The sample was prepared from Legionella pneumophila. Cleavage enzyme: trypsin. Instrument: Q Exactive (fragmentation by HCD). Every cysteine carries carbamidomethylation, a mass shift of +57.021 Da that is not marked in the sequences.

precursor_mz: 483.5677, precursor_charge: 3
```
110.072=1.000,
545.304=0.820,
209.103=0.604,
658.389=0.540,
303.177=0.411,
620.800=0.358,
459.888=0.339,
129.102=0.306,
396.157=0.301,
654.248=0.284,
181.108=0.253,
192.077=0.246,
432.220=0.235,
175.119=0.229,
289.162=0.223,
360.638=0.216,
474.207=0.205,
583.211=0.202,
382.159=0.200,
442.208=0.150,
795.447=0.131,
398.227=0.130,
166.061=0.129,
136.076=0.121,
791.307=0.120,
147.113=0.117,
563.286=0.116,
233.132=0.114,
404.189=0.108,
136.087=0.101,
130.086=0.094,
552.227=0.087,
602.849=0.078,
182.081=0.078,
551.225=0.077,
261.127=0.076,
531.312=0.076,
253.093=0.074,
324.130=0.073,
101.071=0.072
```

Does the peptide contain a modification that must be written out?
No, none.

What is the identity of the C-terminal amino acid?
R = arginine.

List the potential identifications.
AHDSNEHIIEQR
Reliability: secure

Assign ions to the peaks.
y1 = 175.119; y2 = 303.177; y3 = 432.220; y4 = 545.304; y5 = 658.389; y6 = 795.447; y6(2+) = 398.227; y9(2+) = 563.286; y10(2+) = 620.800; y11(3+) = 459.888; b2 = 209.103; b3 = 324.130; b6 = 654.248; b7 = 791.307; b7(2+) = 396.157; a2 = 181.108; int. HD = 253.093; immonium Q = 101.071; immonium H = 110.072